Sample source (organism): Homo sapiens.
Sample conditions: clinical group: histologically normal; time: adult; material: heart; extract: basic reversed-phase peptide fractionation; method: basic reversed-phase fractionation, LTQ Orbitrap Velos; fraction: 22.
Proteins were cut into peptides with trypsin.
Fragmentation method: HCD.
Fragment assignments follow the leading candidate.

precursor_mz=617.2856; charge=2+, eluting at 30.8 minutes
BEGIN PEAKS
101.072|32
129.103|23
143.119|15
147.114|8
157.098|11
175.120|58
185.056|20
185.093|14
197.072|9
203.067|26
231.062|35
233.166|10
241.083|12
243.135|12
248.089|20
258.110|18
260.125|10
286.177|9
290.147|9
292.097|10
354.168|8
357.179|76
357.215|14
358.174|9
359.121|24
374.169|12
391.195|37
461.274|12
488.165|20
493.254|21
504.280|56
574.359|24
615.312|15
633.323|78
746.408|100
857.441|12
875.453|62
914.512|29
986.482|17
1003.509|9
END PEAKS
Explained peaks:
| m/z | ion |
|---|---|
| 175.120 | y1+ +R |
| 290.147 | y2+ +D |
| 391.195 | y3+ +T |
| 504.280 | y4+ +I |
| 633.323 | y5+ +Q[Deamidated] |
| 746.408 | y6+ +L |
| 875.453 | y7+ +E |
| 1003.509 | y8+ +Q |
| 231.062 | b2+ +DD |
| 359.121 | b3+ +Q |
| 488.165 | b4+ +E |
| 374.169 | y3-NH3+ |
| 615.312 | y5-H2O+ |
| 857.441 | y7-H2O+ |
| 986.482 | y8-NH3+ |
| 493.254 | y8-H2O++ |
| 203.067 | a2+ |
| 243.135 | internal EL |
| 258.110 | internal QE |
| 101.072 | immonium Q |
Interpretation: DDQELQ[Deamidated]ITDR
Probability correct: 99%
Mods: deamidation on Q6
Theoretical neutral mass: 1232.5521 Da
Share of listed intensity explained: 66%
From protein: Titin (TTN, Q8WZ42)
Organism: Homo sapiens